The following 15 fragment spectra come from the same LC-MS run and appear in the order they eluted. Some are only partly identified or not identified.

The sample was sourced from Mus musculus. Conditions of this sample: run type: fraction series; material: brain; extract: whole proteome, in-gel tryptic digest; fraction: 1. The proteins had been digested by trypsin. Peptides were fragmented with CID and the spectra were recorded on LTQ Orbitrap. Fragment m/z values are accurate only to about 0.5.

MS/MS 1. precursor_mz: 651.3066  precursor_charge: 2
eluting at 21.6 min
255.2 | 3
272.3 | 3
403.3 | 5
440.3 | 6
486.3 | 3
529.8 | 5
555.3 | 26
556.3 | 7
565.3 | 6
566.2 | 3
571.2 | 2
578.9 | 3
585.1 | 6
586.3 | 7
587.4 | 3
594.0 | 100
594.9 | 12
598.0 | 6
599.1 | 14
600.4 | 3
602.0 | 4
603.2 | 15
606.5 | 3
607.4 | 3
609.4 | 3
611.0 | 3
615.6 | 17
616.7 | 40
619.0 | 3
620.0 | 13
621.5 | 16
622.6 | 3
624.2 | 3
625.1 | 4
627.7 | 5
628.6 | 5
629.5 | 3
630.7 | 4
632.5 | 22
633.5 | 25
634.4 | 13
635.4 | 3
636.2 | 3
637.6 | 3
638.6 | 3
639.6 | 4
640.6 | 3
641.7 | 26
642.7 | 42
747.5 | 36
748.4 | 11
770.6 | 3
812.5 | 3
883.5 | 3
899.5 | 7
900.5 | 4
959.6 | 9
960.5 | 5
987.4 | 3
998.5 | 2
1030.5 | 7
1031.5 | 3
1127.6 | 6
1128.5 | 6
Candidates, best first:
1) N[+0.9840]RAPDSGAEVER 99%
Matched intensity: 50%; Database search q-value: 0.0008; Residues the ladder does not order: S6-G7
Annotated peaks: 255.2 [b2-NH3] | 272.3 [b2] | 403.3 [y3] | 440.3 [b4] | 555.3 [b5] | 556.3 [b5 13C] | 586.3 [y5-NH3] | 587.4 [y5-NH3 13C] | 594.0 [y11²⁺] | 603.2 [y5] | 642.7 [precursor-H2O²⁺] | 747.5 [y7] | 748.4 [y7 13C] | 770.6 [b8] | 899.5 [b9] | 900.5 [b9 13C] | 959.6 [y9] | 960.5 [y9 13C] | 998.5 [b10] | 1030.5 [y10] | 1031.5 [y10 13C] | 1127.6 [b11]

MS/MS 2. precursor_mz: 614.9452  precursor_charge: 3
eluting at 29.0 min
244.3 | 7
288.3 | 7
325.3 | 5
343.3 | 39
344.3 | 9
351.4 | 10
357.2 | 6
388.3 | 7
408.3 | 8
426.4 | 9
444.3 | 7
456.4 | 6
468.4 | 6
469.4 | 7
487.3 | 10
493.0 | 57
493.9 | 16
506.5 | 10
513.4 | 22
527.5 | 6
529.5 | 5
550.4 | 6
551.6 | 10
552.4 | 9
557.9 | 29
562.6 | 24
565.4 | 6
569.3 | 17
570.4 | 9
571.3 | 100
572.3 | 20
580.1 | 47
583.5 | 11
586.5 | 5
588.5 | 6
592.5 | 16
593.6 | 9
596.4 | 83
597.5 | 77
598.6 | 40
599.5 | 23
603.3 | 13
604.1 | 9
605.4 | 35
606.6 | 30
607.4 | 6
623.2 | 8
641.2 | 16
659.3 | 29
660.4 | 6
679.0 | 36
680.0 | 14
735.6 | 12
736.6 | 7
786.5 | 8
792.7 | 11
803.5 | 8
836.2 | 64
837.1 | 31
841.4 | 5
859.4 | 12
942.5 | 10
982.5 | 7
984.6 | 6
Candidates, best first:
1) TASNLC[+57.0215]PDPGEPEN[+0.9840]GKR 75%
Annotated peaks: 351.4 [y6²⁺] | 357.2 [b4-NH3] | 444.3 [y8²⁺] | 487.3 [b5] | 493.0 [y9²⁺] | 550.4 [y10²⁺] | 557.9 [y15³⁺] | 604.1 [y5] | 679.0 [y12²⁺] | 735.6 [y13²⁺] | 792.7 [y14²⁺] | 836.2 [y15²⁺] | 841.4 [b8-H2O] | 859.4 [b8] | 984.6 [y9]

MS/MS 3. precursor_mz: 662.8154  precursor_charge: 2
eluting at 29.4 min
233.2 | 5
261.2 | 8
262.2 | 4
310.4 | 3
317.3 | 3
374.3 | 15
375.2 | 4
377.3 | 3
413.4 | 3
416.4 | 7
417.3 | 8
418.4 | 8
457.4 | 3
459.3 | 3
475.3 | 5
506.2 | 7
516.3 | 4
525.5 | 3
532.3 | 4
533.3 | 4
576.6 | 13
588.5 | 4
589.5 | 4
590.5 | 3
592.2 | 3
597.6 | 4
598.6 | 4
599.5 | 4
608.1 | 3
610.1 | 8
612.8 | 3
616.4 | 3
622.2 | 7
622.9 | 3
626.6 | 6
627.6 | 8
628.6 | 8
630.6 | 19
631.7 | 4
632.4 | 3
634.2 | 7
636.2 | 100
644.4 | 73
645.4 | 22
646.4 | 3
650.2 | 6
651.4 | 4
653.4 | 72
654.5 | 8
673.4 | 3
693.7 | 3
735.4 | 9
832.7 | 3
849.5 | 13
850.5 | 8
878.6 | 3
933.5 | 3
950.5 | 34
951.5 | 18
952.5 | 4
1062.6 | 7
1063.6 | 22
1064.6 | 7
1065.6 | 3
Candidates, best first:
1) M[+15.9949]LLTNTQEDSR via the M+1 peak 99%
Matched intensity: 40%; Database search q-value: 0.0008; Residues the ladder does not order: M1-L2, T6-Q7, S10-R11
Annotated peaks: 233.2 [a2] | 261.2 [b2] | 262.2 [y2] | 374.3 [b3] | 375.2 [b3 13C] | 377.3 [y3] | 457.4 [b4-H2O] | 475.3 [b4] | 506.2 [y4] | 532.3 [y9²⁺] | 616.4 [y5-H2O] | 653.4 [precursor-H2O²⁺] | 673.4 [b6-NH3] | 735.4 [y6] | 849.5 [y7] | 850.5 [y7 13C] | 933.5 [y8-NH3] | 950.5 [y8] | 951.5 [y8 13C] | 1062.6 [b9] | 1063.6 [y9] | 1064.6 [y9 13C]

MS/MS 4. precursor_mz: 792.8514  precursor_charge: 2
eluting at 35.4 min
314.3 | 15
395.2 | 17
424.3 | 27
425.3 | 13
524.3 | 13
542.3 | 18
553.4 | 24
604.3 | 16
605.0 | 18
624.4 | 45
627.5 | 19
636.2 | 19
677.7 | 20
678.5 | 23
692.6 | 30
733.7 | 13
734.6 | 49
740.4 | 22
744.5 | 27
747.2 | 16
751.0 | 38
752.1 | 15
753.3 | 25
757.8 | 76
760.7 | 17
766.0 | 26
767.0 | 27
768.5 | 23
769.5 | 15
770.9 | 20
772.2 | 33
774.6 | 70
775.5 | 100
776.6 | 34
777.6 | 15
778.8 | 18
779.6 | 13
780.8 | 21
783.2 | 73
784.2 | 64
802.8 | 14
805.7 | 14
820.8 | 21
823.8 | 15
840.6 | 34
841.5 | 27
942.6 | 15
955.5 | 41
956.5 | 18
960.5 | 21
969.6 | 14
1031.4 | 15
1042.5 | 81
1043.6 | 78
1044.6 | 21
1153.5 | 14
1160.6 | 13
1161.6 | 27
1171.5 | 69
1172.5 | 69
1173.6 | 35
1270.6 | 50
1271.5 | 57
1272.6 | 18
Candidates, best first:
1) EAIVESDSEAENYK via the M+1 peak 90%
Matched intensity: 35%; Residues the ladder does not order: E1-A2, N12-K14
Annotated peaks: 314.3 [b3] | 395.2 [b4-H2O] | 424.3 [y3] | 524.3 [b5-H2O] | 542.3 [b5] | 553.4 [y4] | 624.4 [y5] | 692.6 [y12²⁺] | 744.5 [b7] | 753.3 [y6] | 783.2 [precursor-H2O²⁺] | 840.6 [y7] | 942.6 [b9-H2O] | 955.5 [y8] | 956.5 [y8 13C] | 960.5 [b9] | 1031.4 [b10] | 1042.5 [y9] | 1153.5 [y10-H2O] | 1160.6 [b11] | 1171.5 [y10] | 1270.6 [y11]

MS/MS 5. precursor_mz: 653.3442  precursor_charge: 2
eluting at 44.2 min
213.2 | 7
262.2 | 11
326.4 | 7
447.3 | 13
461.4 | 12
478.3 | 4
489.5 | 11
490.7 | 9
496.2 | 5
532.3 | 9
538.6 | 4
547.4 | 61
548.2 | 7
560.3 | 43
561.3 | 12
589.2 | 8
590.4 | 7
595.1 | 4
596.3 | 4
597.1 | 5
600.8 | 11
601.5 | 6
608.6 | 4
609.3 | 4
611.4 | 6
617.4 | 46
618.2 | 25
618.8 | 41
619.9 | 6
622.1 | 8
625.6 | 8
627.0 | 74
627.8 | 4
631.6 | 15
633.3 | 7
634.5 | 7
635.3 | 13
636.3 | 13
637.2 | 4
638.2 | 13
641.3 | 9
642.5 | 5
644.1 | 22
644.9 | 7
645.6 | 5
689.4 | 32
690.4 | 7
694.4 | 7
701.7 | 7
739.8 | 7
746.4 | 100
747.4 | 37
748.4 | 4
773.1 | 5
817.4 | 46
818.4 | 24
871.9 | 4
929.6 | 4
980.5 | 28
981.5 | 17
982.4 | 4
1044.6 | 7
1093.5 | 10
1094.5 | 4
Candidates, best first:
1) LVIYAGPNTN[+0.9840]SR 95%
Matched intensity: 58%; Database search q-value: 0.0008; Residues the ladder does not order: L1-V2, P7-N8, S11-R12
Annotated peaks: 213.2 [b2] | 262.2 [y2] | 326.4 [b3] | 461.4 [a4] | 478.3 [y4] | 489.5 [b4] | 532.3 [a5] | 547.4 [y10²⁺] | 560.3 [b5] | 561.3 [b5 13C] | 617.4 [b6] | 644.1 [precursor-H2O²⁺] | 689.4 [y6] | 690.4 [y6 13C] | 746.4 [y7] | 747.4 [y7 13C] | 817.4 [y8] | 818.4 [y8 13C] | 929.6 [b9] | 980.5 [y9] | 981.5 [y9 13C] | 1044.6 [b10] | 1093.5 [y10] | 1094.5 [y10 13C]

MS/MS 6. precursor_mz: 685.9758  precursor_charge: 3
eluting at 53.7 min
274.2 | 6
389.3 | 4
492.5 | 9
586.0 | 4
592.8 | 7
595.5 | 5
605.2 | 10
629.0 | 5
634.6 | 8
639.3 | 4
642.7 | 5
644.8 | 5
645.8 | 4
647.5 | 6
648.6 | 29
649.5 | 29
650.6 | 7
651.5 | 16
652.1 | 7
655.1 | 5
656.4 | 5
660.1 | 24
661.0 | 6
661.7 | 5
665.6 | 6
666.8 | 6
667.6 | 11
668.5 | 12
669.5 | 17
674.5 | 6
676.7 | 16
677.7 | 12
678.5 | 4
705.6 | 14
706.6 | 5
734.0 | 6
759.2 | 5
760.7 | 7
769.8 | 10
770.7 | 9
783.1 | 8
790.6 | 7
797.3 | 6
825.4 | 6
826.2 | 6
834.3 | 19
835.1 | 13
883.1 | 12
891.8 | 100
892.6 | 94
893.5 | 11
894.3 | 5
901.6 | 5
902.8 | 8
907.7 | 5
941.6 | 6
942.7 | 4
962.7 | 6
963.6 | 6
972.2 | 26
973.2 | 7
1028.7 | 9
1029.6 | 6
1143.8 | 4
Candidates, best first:
1) LC[+57.0215]DEQ[+0.9840]LSSQSHYDFGLR 70%
2) LC[+57.0215]DEQLSSQ[+0.9840]SHYDFGLR 25%
Positional isomers that this scan does not fully resolve.
Annotated peaks (top candidate): 274.2 [b2] | 389.3 [b3] | 492.5 [y4] | 605.2 [y10²⁺] | 648.6 [y16³⁺ or y11²⁺] | 705.6 [y12²⁺] | 769.8 [y13²⁺] | 834.3 [y14²⁺] | 883.1 [y15-H2O²⁺] | 891.8 [y15²⁺] | 941.6 [b16²⁺] | 972.2 [y16²⁺]

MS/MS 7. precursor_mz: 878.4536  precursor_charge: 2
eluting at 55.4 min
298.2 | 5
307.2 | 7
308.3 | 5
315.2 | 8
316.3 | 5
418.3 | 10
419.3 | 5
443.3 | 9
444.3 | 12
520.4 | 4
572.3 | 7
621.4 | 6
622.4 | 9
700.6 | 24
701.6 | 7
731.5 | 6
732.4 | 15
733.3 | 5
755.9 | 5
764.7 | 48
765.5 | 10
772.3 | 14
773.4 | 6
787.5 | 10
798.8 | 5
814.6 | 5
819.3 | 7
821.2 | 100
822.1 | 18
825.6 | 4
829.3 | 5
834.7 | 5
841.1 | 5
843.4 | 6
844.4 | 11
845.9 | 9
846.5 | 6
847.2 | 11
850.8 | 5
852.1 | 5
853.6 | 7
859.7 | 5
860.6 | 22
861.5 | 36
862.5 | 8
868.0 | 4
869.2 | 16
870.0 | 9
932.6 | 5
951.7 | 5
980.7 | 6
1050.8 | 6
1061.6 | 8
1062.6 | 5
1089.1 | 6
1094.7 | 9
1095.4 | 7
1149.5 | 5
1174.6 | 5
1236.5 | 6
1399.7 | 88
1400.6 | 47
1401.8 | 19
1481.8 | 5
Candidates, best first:
1) DIKPQLELIE[+57.0215]DEEK 50%
2) DIKPQLELIEDEE[+57.0215]K 10%
3) DIKPQLELIEDE[+57.0215]EK 5%
Positional isomers that this scan does not fully resolve.
Annotated peaks (top candidate): 520.4 [y4] | 700.6 [y11²⁺] | 764.7 [y12²⁺] | 819.3 [y6] | 821.2 [y13²⁺] | 869.2 [precursor-H2O²⁺] | 932.6 [y7] | 1050.8 [b9] | 1061.6 [y8] | 1062.6 [y8 13C] | 1174.6 [y9] | 1236.5 [b10] | 1399.7 [y11] | 1400.6 [y11 13C]

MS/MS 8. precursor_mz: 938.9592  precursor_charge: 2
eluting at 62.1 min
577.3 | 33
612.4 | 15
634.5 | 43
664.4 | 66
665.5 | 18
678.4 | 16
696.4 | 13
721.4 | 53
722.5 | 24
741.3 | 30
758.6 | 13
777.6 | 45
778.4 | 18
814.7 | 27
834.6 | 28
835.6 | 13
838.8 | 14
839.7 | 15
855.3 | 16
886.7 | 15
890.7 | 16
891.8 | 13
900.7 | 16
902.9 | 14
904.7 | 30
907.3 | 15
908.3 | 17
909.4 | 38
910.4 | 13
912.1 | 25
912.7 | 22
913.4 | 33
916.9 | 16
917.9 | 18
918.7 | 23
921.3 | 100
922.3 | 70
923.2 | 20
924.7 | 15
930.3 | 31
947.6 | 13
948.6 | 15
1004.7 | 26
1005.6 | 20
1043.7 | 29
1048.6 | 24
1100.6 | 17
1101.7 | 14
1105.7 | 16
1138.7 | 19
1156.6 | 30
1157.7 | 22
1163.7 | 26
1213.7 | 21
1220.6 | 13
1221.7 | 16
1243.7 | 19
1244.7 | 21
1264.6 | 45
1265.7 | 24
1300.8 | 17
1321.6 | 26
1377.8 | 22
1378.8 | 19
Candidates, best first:
1) EALE[+57.0215]LTDTGLLSGSEER 20%
2) EALELTDTGLLSGSE[+57.0215]ER 20%
3) EALELTDTGLLSGSEE[+57.0215]R 20%
4) E[+57.0215]ALELTDTGLLSGSEER 5%
Positional isomers that this scan does not fully resolve.
Annotated peaks (top candidate): 577.3 [y5] | 664.4 [y6] | 665.5 [y6 13C] | 696.4 [b6-H2O] | 777.6 [y7] | 778.4 [y7 13C] | 890.7 [y8] | 930.3 [precursor-H2O²⁺] | 947.6 [y9] | 1048.6 [y10] | 1100.6 [b10] | 1101.7 [b10 13C] | 1163.7 [y11] | 1213.7 [b11] | 1264.6 [y12] | 1265.7 [y12 13C] | 1300.8 [b12] | 1377.8 [y13] | 1378.8 [y13 13C]

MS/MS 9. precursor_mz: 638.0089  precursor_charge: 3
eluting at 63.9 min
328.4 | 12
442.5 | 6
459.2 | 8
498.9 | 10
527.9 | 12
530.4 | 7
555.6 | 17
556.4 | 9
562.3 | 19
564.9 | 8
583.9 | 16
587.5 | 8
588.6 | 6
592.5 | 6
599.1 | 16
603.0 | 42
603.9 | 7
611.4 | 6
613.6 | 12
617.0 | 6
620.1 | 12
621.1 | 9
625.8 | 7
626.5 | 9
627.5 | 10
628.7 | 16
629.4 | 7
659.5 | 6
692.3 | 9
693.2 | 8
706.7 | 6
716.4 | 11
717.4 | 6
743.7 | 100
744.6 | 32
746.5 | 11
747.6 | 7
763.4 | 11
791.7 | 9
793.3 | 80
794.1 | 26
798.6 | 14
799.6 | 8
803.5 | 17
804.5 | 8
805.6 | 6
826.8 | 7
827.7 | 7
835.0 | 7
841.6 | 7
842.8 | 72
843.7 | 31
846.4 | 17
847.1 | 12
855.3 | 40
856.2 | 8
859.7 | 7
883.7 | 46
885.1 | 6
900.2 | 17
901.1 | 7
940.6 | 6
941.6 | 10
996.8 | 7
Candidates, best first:
1) [+57.0215]-YKEEYAVLISEAQAIK 45%
2) YKEEYAVLISE[+57.0215]AQAIK 25%
Positional isomers that this scan does not fully resolve.
Annotated peaks (top candidate): 459.2 [y4] | 530.4 [y5] | 564.9 [y15³⁺] | 583.9 [b9²⁺] | 627.5 [b10²⁺] | 659.5 [y6] | 692.3 [b11²⁺] | 746.5 [y7] | 791.7 [b13²⁺] | 826.8 [b14²⁺] | 846.4 [y15²⁺] | 859.7 [y8] | 883.7 [b15²⁺] | 940.6 [b7]

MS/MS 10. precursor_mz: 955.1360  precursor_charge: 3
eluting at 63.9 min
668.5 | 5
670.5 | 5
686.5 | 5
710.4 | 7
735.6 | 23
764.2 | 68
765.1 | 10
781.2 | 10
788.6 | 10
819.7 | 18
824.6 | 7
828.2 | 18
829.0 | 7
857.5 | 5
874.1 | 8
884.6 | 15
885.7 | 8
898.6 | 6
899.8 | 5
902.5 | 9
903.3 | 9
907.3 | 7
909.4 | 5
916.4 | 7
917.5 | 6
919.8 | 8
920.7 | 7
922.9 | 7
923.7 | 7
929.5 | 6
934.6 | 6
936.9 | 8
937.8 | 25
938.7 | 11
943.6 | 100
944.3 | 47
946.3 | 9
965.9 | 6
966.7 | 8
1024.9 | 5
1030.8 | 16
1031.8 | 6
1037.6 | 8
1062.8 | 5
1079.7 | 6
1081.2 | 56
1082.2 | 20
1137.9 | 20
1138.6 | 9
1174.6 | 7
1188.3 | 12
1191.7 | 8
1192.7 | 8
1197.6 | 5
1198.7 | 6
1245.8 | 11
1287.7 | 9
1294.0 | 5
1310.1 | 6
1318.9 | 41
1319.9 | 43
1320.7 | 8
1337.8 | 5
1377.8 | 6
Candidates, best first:
1) QVFNTLTEYIQGPC[+71.0371]TGNQQSLAHSR 65%
Annotated peaks: 670.5 [y6] | 735.6 [y13²⁺] | 764.2 [y14²⁺] | 828.2 [y15²⁺] | 884.6 [y16²⁺] | 916.4 [b8-NH3] | 1030.8 [y18²⁺] | 1081.2 [y19²⁺] | 1137.9 [y20²⁺] | 1188.3 [y21²⁺] | 1191.7 [b10-H2O] | 1192.7 [b10-H2O 13C] | 1197.6 [b21²⁺] | 1198.7 [y11] | 1318.9 [y23²⁺] | 1337.8 [b11]

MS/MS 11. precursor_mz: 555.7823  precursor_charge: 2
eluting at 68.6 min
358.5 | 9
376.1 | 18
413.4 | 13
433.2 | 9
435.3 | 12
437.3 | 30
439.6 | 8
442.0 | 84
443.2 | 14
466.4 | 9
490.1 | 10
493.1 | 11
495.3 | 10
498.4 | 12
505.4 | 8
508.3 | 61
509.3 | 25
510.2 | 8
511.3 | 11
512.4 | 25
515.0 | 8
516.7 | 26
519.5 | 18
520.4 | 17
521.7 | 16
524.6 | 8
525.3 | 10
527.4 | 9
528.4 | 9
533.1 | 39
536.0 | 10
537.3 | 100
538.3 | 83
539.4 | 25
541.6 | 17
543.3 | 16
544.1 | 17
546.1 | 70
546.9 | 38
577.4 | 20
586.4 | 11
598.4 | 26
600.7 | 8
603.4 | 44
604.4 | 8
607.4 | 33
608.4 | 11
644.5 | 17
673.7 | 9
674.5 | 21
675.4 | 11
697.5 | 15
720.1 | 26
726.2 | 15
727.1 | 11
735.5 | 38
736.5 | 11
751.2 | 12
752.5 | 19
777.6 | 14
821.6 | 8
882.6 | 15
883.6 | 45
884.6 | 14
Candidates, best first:
1) DLFQVAFN[+0.9840]R 98%
Matched intensity: 30%; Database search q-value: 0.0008; Residues the ladder does not order: D1-L2, N8-R9
Annotated peaks: 437.3 [y3] | 442.0 [y7²⁺] | 508.3 [y4] | 509.3 [y4 13C] | 586.4 [b5-NH3] | 603.4 [b5] | 604.4 [b5 13C] | 607.4 [y5] | 608.4 [y5 13C] | 674.5 [b6] | 675.4 [b6 13C] | 735.5 [y6] | 736.5 [y6 13C] | 821.6 [b7] | 882.6 [y7]

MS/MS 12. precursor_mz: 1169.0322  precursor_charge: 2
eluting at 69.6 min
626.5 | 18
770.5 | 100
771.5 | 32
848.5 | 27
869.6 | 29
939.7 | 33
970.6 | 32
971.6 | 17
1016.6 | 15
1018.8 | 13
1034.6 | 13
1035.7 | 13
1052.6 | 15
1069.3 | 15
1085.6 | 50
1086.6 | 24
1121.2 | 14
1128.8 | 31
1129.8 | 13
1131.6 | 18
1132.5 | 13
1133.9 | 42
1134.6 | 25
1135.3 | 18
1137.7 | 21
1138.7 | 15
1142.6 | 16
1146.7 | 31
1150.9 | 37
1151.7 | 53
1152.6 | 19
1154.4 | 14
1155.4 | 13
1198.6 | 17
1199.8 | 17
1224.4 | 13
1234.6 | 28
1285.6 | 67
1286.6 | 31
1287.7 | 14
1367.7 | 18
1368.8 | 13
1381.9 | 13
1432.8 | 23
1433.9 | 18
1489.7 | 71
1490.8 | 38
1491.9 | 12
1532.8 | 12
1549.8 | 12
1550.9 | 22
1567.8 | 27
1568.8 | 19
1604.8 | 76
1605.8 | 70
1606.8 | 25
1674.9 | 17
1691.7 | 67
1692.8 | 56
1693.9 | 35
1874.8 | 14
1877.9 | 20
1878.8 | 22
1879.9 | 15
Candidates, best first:
1) ISTSAWSN[+0.9840]GFSLDTVGSYGC[+57.0215]VK 98%
Matched intensity: 64%; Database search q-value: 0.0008; Residues the ladder does not order: I1-S2, T3-A5, G16-S17, G19-K22
Annotated peaks: 626.5 [y5] | 770.5 [y7] | 771.5 [y7 13C] | 848.5 [b8] | 869.6 [y8] | 939.7 [y17²⁺] | 970.6 [y9] | 971.6 [y9 13C] | 1034.6 [b10-H2O] | 1052.6 [b10] | 1069.3 [y20²⁺] | 1085.6 [y10] | 1086.6 [y10 13C] | 1198.6 [y11] | 1234.6 [b12-H2O] | 1285.6 [y12] | 1286.6 [y12 13C] | 1367.7 [b13] | 1368.8 [b13 13C] | 1432.8 [y13] | 1433.9 [y13 13C] | 1489.7 [y14] | 1490.8 [y14 13C] | 1549.8 [b15-H2O] | 1567.8 [b15] | 1568.8 [b15 13C] | 1604.8 [y15] | 1605.8 [y15 13C] | 1691.7 [y16] | 1692.8 [y16 13C] | 1874.8 [b18] | 1877.9 [y17] | 1878.8 [y17 13C]

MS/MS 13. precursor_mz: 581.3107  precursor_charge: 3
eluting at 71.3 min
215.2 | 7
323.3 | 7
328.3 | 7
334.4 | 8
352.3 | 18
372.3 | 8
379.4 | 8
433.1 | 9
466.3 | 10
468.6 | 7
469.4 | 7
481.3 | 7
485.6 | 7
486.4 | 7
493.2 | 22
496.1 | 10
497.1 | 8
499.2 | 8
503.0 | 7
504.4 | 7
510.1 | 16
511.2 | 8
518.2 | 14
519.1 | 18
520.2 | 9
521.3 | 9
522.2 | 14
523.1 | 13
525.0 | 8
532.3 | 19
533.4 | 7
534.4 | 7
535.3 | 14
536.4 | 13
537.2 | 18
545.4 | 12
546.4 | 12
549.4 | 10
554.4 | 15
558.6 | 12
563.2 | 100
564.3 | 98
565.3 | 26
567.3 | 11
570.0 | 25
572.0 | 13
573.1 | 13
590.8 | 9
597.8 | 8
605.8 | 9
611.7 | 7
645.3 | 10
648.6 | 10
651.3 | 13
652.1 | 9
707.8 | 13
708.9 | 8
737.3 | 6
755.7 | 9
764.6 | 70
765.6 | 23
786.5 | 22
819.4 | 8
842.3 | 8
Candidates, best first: no confident match

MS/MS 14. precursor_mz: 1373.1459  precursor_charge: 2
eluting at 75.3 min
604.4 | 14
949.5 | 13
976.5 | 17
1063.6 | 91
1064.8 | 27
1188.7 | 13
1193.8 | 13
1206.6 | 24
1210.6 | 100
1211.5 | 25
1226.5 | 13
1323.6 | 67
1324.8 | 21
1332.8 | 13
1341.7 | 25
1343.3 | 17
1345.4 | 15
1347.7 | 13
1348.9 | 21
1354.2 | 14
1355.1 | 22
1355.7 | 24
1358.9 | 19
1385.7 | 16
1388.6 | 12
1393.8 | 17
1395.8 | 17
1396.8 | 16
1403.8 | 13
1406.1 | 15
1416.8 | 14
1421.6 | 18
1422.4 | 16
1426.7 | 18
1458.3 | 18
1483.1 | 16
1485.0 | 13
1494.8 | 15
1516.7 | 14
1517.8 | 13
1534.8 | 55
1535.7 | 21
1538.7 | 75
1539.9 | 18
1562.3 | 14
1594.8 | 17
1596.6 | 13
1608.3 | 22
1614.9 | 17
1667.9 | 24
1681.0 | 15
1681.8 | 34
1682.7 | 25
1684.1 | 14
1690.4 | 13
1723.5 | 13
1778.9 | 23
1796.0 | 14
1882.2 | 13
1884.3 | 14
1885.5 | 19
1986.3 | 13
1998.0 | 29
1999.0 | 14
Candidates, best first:
1) LEDFLEDSQESQIFSGSDISQLEK via the M+1 peak 90%
Matched intensity: 56%; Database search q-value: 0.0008; Residues the ladder does not order: L1-E6, D7-S8, S11-Q12, G16-I19, S20-K24
Annotated peaks: 604.4 [y5] | 949.5 [b8] | 976.5 [y9] | 1063.6 [y10] | 1064.8 [y10 13C] | 1188.7 [b10-H2O] | 1206.6 [b10] | 1210.6 [y11] | 1211.5 [y11 13C] | 1323.6 [y12] | 1421.6 [b12] | 1422.4 [b12 13C] | 1516.7 [b13-H2O] | 1517.8 [b13-H2O 13C] | 1534.8 [b13] | 1535.7 [b13 13C] | 1538.7 [y14] | 1539.9 [y14 13C] | 1667.9 [y15] | 1681.8 [b14] | 1682.7 [b14 13C] | 1778.9 [y16-NH3] | 1796.0 [y16] | 1998.0 [y18] | 1999.0 [y18 13C]

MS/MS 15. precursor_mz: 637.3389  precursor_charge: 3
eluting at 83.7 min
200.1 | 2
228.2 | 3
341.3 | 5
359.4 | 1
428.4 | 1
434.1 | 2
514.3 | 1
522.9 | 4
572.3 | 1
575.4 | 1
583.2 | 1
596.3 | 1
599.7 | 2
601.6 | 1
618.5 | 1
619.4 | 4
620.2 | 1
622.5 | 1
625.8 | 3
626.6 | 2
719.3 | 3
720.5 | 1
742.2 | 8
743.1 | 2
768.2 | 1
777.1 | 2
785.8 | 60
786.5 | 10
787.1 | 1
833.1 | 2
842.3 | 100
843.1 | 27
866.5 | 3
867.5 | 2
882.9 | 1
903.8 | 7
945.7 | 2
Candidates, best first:
1) NLISPELGVVFFNVPDK + a sodium ion in place of a proton (+21.982 Da) (site open) 90%
Annotated peaks: 200.1 [a2] | 228.2 [b2] | 522.9 [b10²⁺] | 719.3 [y6] | 720.5 [y6 13C] | 742.2 [y13²⁺] | 785.8 [y14²⁺] | 842.3 [y15²⁺] | 866.5 [y7] | 867.5 [y7 13C]